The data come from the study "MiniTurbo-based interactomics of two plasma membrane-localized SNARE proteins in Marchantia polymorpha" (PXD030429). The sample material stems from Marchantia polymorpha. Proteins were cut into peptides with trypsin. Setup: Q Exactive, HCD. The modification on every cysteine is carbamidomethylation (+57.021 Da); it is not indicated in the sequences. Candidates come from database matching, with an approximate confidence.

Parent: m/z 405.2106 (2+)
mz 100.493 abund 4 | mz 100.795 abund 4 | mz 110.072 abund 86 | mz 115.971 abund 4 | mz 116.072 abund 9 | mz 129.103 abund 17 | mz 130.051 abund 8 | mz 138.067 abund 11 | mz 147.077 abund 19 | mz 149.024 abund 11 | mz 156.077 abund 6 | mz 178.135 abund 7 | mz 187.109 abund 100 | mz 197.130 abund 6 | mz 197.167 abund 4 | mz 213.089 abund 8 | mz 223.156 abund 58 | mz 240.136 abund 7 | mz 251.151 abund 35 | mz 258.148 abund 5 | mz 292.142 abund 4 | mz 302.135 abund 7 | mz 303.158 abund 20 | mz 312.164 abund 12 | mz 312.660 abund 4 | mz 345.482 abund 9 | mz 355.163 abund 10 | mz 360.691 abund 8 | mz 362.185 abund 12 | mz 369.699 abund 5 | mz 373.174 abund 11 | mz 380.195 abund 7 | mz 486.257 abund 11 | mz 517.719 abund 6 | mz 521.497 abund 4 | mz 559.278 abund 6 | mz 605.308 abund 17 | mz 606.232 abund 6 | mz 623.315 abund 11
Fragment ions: 187.109 = y2+; 302.135 = y3+; 559.278 = y5+; 251.151 = b2+; 380.195 = b3+; 623.315 = b5+; 312.164 = b5++; 360.691 = b6++; 362.185 = b3-H2O+; 605.308 = b5-H2O+; 303.158 = b5-H2O++; 223.156 = a2+; 213.089 = DP internal; 240.136 = EK-H2O internal; 258.148 = EK internal; 355.163 = EKD-H2O internal; 373.174 = EKD internal; 486.257 = IEKD internal; 110.072 = imm H
Possible sequences: {"HIEKDPA": "strong"}
Backbone bonds with an ion: 5 of 6; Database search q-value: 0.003; Observed mass: 808.407 Da; Peptide ends: one end was not made by the enzyme; Order taken from the database: H1-I2